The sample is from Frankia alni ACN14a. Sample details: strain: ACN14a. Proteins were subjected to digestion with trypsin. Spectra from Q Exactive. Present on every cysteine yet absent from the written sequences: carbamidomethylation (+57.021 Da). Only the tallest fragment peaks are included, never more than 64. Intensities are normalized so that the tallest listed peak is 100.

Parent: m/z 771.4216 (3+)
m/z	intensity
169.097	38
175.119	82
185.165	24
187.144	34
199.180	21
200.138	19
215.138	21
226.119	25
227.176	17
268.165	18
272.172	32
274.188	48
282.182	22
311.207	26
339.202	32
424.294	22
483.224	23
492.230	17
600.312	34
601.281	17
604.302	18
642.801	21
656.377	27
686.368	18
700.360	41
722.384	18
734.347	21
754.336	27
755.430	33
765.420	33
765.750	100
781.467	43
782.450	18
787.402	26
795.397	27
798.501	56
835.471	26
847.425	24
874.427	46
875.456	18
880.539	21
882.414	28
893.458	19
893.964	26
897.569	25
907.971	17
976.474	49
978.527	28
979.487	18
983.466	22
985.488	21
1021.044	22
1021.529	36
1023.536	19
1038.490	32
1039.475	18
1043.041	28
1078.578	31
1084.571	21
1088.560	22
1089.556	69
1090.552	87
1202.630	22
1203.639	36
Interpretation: RAEGGPGEQTFATLVGLSLRPR 0.99
Modifications: none; Calculated mass: 2311.2397 Da; Precursor error: +1.4 ppm; Bonds covered: 11 of 21; From protein: Hydrolase (FRAAL6032, Q0RD18); Protein positions: 361-382; Taxon: Frankia alni; Neutral mass: 2311.243 Da; Residues the ladder does not order: G4-E8, F11-A12, T13-L14, G16-R20
Fragment annotation: {"175.119": "y1", "272.172": "y2", "483.224": "b10-H2O²⁺", "492.230": "b10²⁺", "601.281": "b12²⁺", "642.801": "b13-H2O²⁺", "754.336": "b8", "765.420": "precursor-H2O³⁺", "765.750": "precursor-NH3³⁺", "781.467": "y7-NH3", "798.501": "y7", "835.471": "y15-H2O²⁺", "880.539": "y8-NH3", "882.414": "b9", "897.569": "y8", "978.527": "y19²⁺", "983.466": "b10", "1021.044": "b20²⁺", "1043.041": "y20²⁺", "1078.578": "y21²⁺"}
Probably mixed in: IGPAIIELEATEQR, 2+, precursor 770.42. Ions: b3 268.165, b4 339.202, y5 604.302, y9 1088.560